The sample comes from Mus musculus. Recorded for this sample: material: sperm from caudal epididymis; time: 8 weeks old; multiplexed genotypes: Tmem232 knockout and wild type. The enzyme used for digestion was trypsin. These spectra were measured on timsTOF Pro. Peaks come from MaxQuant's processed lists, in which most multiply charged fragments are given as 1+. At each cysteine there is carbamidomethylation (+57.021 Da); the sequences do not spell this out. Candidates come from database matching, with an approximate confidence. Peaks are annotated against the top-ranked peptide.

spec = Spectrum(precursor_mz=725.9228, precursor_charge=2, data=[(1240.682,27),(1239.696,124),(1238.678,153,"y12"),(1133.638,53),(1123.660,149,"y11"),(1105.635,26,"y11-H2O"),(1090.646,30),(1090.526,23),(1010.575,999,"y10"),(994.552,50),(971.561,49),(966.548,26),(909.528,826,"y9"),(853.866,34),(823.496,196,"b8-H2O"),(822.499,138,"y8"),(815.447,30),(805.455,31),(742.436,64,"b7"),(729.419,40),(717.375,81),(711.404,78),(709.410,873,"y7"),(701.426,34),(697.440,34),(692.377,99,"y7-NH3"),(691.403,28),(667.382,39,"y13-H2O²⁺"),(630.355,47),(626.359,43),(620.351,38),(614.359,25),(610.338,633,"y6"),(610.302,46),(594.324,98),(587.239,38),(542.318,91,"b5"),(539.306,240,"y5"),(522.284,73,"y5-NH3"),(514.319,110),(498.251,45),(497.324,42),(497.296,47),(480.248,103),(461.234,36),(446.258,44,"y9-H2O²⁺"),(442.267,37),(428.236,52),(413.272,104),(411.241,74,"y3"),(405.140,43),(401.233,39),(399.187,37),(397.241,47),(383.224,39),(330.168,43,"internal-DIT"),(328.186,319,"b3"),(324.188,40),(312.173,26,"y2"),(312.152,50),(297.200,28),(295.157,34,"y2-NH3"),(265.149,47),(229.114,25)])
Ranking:
- VIDITSLVAGAVHR [99%]
Modifications: none
Calculated monoisotopic mass: 1449.8304 Da
Explained intensity: 71%
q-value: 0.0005
Measured neutral mass: 1449.831 Da
Termini: one end was not made by the enzyme